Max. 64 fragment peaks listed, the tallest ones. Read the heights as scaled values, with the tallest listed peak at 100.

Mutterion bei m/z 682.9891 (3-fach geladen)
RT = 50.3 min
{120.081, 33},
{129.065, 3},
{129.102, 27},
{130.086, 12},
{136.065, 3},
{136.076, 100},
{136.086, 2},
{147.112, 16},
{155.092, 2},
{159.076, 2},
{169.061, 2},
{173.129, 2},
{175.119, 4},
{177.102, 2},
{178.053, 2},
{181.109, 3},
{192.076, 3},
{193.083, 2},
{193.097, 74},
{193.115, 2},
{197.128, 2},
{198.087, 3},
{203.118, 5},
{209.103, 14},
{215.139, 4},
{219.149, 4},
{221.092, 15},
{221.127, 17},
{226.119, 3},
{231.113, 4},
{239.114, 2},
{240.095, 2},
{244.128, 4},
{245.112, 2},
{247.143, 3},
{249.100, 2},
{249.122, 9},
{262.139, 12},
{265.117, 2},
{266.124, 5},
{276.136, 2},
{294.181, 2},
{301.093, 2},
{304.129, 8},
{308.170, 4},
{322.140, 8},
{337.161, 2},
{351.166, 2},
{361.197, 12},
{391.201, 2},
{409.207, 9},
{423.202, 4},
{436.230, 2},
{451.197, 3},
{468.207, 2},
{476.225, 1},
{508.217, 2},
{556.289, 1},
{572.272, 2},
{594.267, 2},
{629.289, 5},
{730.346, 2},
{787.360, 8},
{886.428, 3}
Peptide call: GYTFVAHQQEVGTGYFDK (very strong)
Modified residues: none | Mass error: -1.4 ppm | Explained intensity: 83% | Precursor neutral mass: 2045.945 Da | Residues the ladder does not order: G1-Y2, F4-E10
Marked peaks:
{120.081, 33} (immonium F),
{129.065, 3} (none),
{129.102, 27} (y1-H2O),
{130.086, 12} (y1-NH3),
{136.065, 3} (none),
{136.076, 100} (immonium Y),
{136.086, 2} (none),
{147.112, 16} (y1),
{155.092, 2} (none),
{159.076, 2} (internal-GT),
{169.061, 2} (none),
{173.129, 2} (none),
{175.119, 4} (none),
{177.102, 2} (none),
{178.053, 2} (none),
{181.109, 3} (internal-AH-CO),
{192.076, 3} (none),
{193.083, 2} (none),
{193.097, 74} (a2),
{193.115, 2} (none),
{197.128, 2} (none),
{198.087, 3} (none),
{203.118, 5} (none),
{209.103, 14} (internal-AH),
{215.139, 4} (none),
{219.149, 4} (internal-FV-CO),
{221.092, 15} (b2),
{221.127, 17} (internal-TF-CO),
{226.119, 3} (none),
{231.113, 4} (internal-TF-H2O),
{239.114, 2} (none),
{240.095, 2} (none),
{244.128, 4} (y2-H2O),
{245.112, 2} (y2-NH3),
{247.143, 3} (internal-FV),
{249.100, 2} (none),
{249.122, 9} (internal-TF),
{262.139, 12} (y2),
{265.117, 2} (internal-YT),
{266.124, 5} (internal-HQ),
{276.136, 2} (none),
{294.181, 2} (none),
{301.093, 2} (none),
{304.129, 8} (b3-H2O),
{308.170, 4} (internal-VAH),
{322.140, 8} (b3),
{337.161, 2} (internal-AHQ),
{351.166, 2} (none),
{361.197, 12} (none),
{391.201, 2} (y3-H2O),
{409.207, 9} (y3),
{423.202, 4} (none),
{436.230, 2} (internal-VAHQ),
{451.197, 3} (b4-H2O),
{468.207, 2} (none),
{476.225, 1} (none),
{508.217, 2} (none),
{556.289, 1} (none),
{572.272, 2} (y4),
{594.267, 2} (none),
{629.289, 5} (y5),
{730.346, 2} (y6),
{787.360, 8} (y7),
{886.428, 3} (y8)

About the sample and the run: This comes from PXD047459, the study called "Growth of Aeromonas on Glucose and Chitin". Species listed for the study: Aeromonas bestiarum and Aeromonas rivuli. The sample: strain: DSM 13956; material: culture supernatant (secretome); medium: M9 minimal medium with amorphous chitin 0.5 g/L. Digested with trypsin. Peptides were fragmented with HCD and the spectra were recorded on Q Exactive HF.